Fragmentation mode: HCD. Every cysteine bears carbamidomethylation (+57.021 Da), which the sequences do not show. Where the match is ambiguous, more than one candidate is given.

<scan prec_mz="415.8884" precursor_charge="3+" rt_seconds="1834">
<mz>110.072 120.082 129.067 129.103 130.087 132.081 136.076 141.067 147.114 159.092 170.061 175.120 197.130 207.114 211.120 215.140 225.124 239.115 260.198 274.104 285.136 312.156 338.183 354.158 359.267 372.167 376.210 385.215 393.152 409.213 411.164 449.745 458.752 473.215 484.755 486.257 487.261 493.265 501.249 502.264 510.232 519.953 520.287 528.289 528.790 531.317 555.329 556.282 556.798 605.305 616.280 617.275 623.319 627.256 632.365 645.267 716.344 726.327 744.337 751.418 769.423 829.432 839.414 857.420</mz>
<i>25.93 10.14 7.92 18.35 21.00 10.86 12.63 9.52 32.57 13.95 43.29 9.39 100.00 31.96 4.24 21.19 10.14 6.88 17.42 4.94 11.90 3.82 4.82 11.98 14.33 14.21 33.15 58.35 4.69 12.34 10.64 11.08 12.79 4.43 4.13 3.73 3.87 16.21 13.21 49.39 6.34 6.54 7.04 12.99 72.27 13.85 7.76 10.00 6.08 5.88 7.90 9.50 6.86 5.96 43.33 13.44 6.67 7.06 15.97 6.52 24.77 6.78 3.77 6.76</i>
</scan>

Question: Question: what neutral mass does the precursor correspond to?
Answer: In daltons, 1244.643, from (m/z − 1.00728) × 3.

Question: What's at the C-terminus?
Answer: Lysine (K).

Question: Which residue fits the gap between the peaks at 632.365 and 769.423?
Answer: Gap 137.058: histidine (H), residue mass 137.059.

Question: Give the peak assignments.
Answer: 147.11 (y(1)), 260.20 (y(2)), 359.27 (y(3)), 531.32 (y(5)), 632.37 (y(6)), 769.42 (y(7)), 385.22 (y(7)^2), 458.75 (y(8)^2), 502.26 (y(9)^2), 129.10 (y(1)-H2O), 130.09 (y(1)-NH3), 751.42 (y(7)-H2O), 376.21 (y(7)-H2O^2), 449.75 (y(8)-H2O^2), 493.27 (y(9)-H2O^2), 225.12 (b(2)-H2O), 312.16 (b(3)-H2O), 215.14 (a(2)), 211.12 (int. HT-CO), 239.12 (int. HT), 274.10 (int. TGD), 285.14 (int. FH), 354.16 (int. SFH-H2O), 372.17 (int. SFH), 411.16 (int. HTGD), 473.22 (int. SFHT), 110.07 (Imm-H), 120.08 (Imm-F)

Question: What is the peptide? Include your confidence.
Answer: ELSFHTGDVLK [99%]

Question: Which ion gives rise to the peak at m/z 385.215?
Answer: The peak at m/z 385.215 is y(7)^2: the last 7 residues (HTGDVLK), charge 2+.

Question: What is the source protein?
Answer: GRB2-related adapter protein 2 (GRAP2, O75791), residues 16 to 26.

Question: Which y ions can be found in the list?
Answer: y1, y2, y3, y5, y6, y7, y8 and y9.

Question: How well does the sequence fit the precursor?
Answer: Error +2.6 ppm vs. calculated m/z 415.8873.